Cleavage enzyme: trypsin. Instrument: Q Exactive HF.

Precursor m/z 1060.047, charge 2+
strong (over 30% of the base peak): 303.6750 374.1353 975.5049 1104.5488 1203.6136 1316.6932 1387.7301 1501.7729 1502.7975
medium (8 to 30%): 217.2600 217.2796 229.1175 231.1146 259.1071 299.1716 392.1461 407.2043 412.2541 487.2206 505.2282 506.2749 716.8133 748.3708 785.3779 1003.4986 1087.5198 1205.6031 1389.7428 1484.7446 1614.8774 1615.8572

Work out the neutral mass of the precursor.
In daltons, 2118.079, from (m/z − 1.00728) × 2.

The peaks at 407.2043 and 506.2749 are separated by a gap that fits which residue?
Gap: 99.0706 | Match: valine (V) | Residue mass: 99.0684

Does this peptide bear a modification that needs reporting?
No, none.

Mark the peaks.
229.1175: DL internal; 231.1146: VM internal; 259.1071: b2-18; 299.1716: LNA internal; 374.1353: b3-18; 392.1461: b3; 407.2043: y3; 412.2541: LLNA internal; 487.2206: b4-18; 505.2282: b4; 506.2749: y4; 748.3708: y6; 785.3779: b7-18; 975.5049: y8; 1087.5198: y9-17; 1104.5488: y9; 1203.6136: y10; 1316.6932: y11; 1387.7301: y12; 1484.7446: y13-17; 1501.7729: y13; 1614.8774: y14

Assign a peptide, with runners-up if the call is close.
EFDLLNALVENINQVMTR
Match probability: 99%
Also possible: none in contention

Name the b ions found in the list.
b3 and b4.

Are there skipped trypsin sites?
None present.

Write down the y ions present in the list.
y3, y4, y6, y8, y9, y10, y11, y12, y13 and y14.